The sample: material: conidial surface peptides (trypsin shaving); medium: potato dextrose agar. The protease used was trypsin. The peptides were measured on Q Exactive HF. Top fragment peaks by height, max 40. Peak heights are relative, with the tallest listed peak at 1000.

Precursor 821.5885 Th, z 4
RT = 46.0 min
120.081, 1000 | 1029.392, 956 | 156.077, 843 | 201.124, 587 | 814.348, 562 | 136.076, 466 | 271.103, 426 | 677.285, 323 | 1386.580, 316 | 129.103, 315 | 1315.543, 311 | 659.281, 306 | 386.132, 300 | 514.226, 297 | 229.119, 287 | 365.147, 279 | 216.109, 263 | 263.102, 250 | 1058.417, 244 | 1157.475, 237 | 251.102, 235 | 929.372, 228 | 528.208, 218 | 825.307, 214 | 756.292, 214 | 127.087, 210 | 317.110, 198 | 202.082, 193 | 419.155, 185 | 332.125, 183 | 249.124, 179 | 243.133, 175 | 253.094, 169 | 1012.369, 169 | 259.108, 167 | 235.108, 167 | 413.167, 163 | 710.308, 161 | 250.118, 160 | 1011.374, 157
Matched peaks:
y1 +H	156.08
y2 +D	271.10
y3 +D	386.13
y4 +K	514.23
y5 +Y	677.29
y6 +H	814.35
y7 +D	929.37
y8 +E	1058.42
y9 +V	1157.48
y11 +SA	1315.54
y12 +A	1386.58
b6	528.21
b9 +GGN	756.29
b12 +SAD	1029.39
y2-H2O	253.09
y5-H2O	659.28
b10-H2O	825.31
b12-H2O	1011.37
b12-NH3	1012.37
a2	127.09
DI-CO internal	201.12
NS internal	202.08
DI internal	229.12
YA internal	235.11
IE internal	243.13
FD internal	263.10
DSN internal	317.11
SNY internal	365.15
imm(F)	120.08
imm(Y)	136.08
Rank 1: GPSGNDGGNSADIEFDSNYASAVEDHYKDDH
Confidence in the match: 90%
Calculated mass: 3282.3246 Da
Precursor mass error: +0.1 ppm
Intensity explained: 84%
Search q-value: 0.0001
Observed mass: 3282.325 Da
Specificity: one end was not made by the enzyme